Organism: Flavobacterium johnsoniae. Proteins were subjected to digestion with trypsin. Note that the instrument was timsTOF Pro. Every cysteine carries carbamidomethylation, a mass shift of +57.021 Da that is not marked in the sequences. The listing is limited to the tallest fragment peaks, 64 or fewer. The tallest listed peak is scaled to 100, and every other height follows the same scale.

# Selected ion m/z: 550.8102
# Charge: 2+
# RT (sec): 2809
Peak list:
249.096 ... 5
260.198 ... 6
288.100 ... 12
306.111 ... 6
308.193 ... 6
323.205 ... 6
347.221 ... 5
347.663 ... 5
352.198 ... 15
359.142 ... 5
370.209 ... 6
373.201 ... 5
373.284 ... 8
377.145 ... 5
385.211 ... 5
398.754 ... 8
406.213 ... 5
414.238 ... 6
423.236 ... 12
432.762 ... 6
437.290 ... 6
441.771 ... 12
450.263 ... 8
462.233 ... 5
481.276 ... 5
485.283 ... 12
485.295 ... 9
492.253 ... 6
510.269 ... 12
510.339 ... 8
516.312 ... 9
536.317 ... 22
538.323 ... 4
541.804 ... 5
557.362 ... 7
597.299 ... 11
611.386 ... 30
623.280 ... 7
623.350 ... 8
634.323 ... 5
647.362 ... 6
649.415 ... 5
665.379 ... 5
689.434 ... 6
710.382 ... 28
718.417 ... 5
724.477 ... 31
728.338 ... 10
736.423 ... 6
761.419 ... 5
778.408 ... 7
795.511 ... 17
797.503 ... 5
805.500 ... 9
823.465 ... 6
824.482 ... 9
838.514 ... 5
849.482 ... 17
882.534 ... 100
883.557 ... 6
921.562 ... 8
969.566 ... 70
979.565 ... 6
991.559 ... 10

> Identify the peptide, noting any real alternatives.
* MSSALTHILK, near certain

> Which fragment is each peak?
882.534 is y8 | 969.566 is y9 | 724.477 is y6 | 611.386 is y5 | 795.511 is y7 | 352.198 is internal LTH | 441.771 is y8 2+ | 423.236 is internal ALTH | 288.100 is b3-H2O | 728.338 is b7 | 485.295 is y9 2+ | 373.284 is y3 | 510.339 is y4 | 432.762 is y8-H2O 2+ | 260.198 is y2 | 306.111 is b3 | 377.145 is b4 | 359.142 is b4-H2O | 541.804 is p-H2O 2+

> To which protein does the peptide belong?
DUF983 domain-containing protein (SAMN05444388_101178, A0A1M6RKD0), residues 1 to 10.